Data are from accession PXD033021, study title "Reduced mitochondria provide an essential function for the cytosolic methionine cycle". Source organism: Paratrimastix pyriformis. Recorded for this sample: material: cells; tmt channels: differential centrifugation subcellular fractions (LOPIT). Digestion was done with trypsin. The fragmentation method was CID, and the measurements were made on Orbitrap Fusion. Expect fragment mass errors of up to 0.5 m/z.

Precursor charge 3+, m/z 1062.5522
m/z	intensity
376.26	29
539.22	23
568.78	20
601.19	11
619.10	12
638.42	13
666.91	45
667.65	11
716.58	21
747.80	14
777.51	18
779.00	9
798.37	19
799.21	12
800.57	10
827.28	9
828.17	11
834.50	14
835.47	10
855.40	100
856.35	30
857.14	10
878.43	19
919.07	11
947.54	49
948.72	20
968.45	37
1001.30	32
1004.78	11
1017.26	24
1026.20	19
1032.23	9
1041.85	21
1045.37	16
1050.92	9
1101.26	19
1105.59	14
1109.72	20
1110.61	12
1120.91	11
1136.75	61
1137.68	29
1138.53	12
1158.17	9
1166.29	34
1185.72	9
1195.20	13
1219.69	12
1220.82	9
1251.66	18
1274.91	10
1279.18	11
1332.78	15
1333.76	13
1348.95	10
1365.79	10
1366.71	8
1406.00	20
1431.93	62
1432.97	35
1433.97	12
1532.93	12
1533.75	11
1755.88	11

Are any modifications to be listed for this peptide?
Yes, specifically a TMT 6/10/11-plex tag on the N-terminus, carbamidomethylation on C14, carbamidomethylation on C22 and a TMT 6/10/11-plex tag on K25.

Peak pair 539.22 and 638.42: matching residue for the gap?
The two peaks differ by 99.20; this matches valine (V), residue mass 99.07.

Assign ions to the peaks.
376.26 is y1, 539.22 is y2, 568.78 is y8²⁺, 638.42 is y3, 666.91 is b11²⁺, 716.58 is b12²⁺, 777.51 is b5, 798.37 is y4, 799.21 is y4 M+1, 827.28 is y12²⁺, 834.50 is b6, 855.40 is y5, 856.35 is y5 M+1, 947.54 is b7, 948.72 is b7 M+1, 968.45 is y6, 1032.23 is y16-H2O²⁺, 1105.59 is b9, 1109.72 is b19²⁺, 1136.75 is y8, 1137.68 is y8 M+1, 1166.29 is b20²⁺, 1185.72 is b21-H2O²⁺, 1219.69 is b10, 1220.82 is b10 M+1, 1251.66 is y9, 1274.91 is b22²⁺, 1332.78 is b11, 1333.76 is b11 M+1, 1365.79 is y10, 1366.71 is y10 M+1, 1406.00 is b24²⁺, 1431.93 is b12, 1432.97 is b12 M+1, 1532.93 is b13, 1533.75 is b13 M+1

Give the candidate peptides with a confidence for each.
- [TMT6plex]-AIDTFGIGTNLVTC[Carbamidomethyl]QNDPALGC[Carbamidomethyl]VYK[TMT6plex] 0.99

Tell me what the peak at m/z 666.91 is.
m/z 666.91 is b11²⁺: the first 11 residues (AIDTFGIGTNL), charge 2+.

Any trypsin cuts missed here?
Zero.

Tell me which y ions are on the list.
y1, y2, y3, y4, y5, y6, y8, y9, y10 and y12.